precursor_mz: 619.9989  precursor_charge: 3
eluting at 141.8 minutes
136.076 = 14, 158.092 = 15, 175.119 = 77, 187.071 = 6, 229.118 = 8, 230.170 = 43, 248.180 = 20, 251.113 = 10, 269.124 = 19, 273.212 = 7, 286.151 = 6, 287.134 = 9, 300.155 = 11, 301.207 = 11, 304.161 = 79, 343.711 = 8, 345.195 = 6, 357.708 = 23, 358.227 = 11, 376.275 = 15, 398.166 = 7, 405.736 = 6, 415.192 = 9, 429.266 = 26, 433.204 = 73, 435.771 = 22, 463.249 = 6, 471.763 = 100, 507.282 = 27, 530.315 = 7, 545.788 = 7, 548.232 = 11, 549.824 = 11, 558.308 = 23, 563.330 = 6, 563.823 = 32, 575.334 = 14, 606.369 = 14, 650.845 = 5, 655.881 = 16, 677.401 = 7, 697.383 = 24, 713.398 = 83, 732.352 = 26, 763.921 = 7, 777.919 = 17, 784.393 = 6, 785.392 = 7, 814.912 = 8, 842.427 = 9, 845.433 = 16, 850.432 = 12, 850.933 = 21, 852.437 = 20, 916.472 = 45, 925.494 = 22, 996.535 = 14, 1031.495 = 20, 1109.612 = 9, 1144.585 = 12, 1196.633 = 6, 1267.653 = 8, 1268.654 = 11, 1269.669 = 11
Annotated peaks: [(175.119, "y1 +R"), (304.161, "y2 +E"), (433.204, "y3 +E"), (548.232, "y4 +D"), (732.352, "y6 +LA"), (845.433, "y7 +L"), (916.472, "y8 +A"), (1031.495, "y9 +D"), (1144.585, "y10 +L"), (650.845, "y11(2+) +R"), (301.207, "b1 +[+229.1629]-A"), (358.227, "b2 +G"), (429.266, "b3 +A"), (558.308, "b4 +E"), (357.708, "b5(2+) +R"), (471.763, "b7(2+) +LD"), (507.282, "b8(2+) +A"), (563.823, "b9(2+) +L"), (655.881, "b11(2+) +LA"), (713.398, "b12(2+) +D"), (777.919, "b13(2+) +E"), (158.092, "y1-NH3"), (286.151, "y2-H2O"), (287.134, "y2-NH3"), (415.192, "y3-H2O"), (697.383, "b5-NH3"), (405.736, "b6-NH3(2+)"), (925.494, "b7-NH3"), (463.249, "b7-NH3(2+)"), (996.535, "b8-NH3"), (1109.612, "b9-NH3"), (273.212, "a1"), (530.315, "a4"), (187.071, "DA internal"), (229.118, "LD internal"), (300.155, "LDA internal"), (230.170, "whole tag")]
Peptide matches:
1) [+229.1629]-AGAERLDALLADEER, probability 99%
Modified residues: a TMT 6/10/11-plex tag on the N-terminus
Calculated mass: 1856.9795 Da
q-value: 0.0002
Protein's organism: Homo sapiens
Neutral mass: 1856.975 Da
Residues the ladder does not order: L10-A11

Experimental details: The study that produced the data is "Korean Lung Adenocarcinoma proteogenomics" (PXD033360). Organism(s): Homo sapiens. Proteins were subjected to digestion with trypsin. Precursors were fragmented using HCD; instrument: Q Exactive.